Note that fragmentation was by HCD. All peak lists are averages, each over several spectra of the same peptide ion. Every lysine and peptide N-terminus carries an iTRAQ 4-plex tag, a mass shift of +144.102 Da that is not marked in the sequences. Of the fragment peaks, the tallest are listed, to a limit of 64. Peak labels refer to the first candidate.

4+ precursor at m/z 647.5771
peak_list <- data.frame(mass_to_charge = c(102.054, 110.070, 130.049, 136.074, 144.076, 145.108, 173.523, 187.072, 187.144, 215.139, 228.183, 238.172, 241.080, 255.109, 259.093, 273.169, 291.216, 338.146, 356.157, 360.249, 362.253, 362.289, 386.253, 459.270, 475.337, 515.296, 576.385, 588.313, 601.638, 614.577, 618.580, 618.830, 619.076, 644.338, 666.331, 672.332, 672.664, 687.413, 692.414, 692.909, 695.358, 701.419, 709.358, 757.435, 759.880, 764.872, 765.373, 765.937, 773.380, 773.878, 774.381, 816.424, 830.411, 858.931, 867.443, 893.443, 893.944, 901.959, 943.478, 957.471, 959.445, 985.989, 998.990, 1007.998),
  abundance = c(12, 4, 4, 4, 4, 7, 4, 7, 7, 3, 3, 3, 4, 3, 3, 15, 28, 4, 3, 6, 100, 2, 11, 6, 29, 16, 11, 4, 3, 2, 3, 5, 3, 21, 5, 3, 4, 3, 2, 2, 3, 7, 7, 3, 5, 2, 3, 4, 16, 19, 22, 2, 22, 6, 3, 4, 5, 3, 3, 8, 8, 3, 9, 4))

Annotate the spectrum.
y2 at 362.253; y3 at 475.337; y1 at 291.216; b11^2 isotope at 774.381; b4 at 644.338; b11^2 at 773.878; b5 at 773.380; b3 at 515.296; b1 at 273.169; imm(E) at 102.054; b2 at 386.253; y4 at 576.385; b7 at 959.445; b15-H3PO4^2 at 957.471; b10^2 at 709.358; internal EG at 187.072; y11-H3PO4^2 at 701.419; internal TI-CO at 187.144; whole tag at 145.108; internal EGK at 459.270; b13^2 at 858.931; b14-H3PO4^2 isotope at 893.944; y12-H3PO4^2 at 765.937; b14-H3PO4^2 at 893.443; internal EE-H2O at 241.080; internal EEGK at 588.313; b16-H3PO4^2 at 1007.998; y3^2 at 238.172; y5-NH3 at 687.413; b11-NH3^2 at 765.373; internal EE at 259.093; internal TI at 215.139; b11-H2O^2 at 764.872

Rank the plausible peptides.
QIEEEGEEGKELGS[Phospho]QTIAK
Certainty: very high
Other possibilities: nothing close

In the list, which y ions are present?
y1, y2, y3 and y4.